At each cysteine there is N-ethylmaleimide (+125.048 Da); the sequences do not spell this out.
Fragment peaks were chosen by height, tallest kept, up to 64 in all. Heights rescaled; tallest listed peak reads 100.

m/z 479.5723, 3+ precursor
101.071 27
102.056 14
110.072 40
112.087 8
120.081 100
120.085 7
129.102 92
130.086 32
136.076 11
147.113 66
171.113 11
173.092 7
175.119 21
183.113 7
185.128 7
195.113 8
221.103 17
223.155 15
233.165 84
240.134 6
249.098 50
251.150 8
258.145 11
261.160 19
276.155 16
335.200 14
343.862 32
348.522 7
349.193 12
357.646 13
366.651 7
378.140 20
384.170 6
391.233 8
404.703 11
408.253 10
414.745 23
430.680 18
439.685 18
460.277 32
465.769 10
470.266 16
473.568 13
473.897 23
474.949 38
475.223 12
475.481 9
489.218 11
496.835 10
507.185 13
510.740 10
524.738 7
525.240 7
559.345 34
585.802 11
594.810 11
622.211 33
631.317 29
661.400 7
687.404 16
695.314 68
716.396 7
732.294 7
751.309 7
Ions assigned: 147.113 [y1 +K], 276.155 [y2 +E], 460.277 [y4 +AL], 559.345 [y5 +V], 687.404 [y6 +Q], 408.253 [y7 2+ +K], 465.769 [y8 2+ +D], 594.810 [y10 2+ +EE], 249.098 [b2 +(pyro)-QH], 378.140 [b3 +E], 507.185 [b4 +E], 622.211 [b5 +D], 439.685 [b7 2+ +KQ], 489.218 [b8 2+ +V], 524.738 [b9 2+ +A], 129.102 [y1-H2O], 130.086 [y1-NH3], 258.145 [y2-H2O], 335.200 [y6-H2O 2+], 585.802 [y10-H2O 2+], 732.294 [b6-H2O], 366.651 [b6-H2O 2+], 430.680 [b7-H2O 2+], 221.103 [a2], 473.568 [prec-H2O 3+], 473.897 [prec-NH3 3+], 171.113 [internal-VA], 185.128 [internal-AL], 101.071 [imm Q], 102.056 [imm E], 110.072 [imm H], 525.240 [b9 2+ iso1]
Assignment: (pyro)-QHEEDKQVALEK
Posterior probability: 99%
Other candidates: none found
Theoretical neutral mass: 1435.6943 Da; Precursor error: +0.5 ppm; Cleavages seen: 10 of 11; Order not fixed by the main ion series: Q1-H2

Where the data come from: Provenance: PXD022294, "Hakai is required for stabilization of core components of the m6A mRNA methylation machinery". The origin of the sample is Drosophila melanogaster. Recorded for this sample: strain: S2R+; material: cells; genotype: control knockdown (lacZ dsRNA). Cleaved with trypsin. For these measurements the instrument was Q Exactive Plus and fragmentation was done by HCD.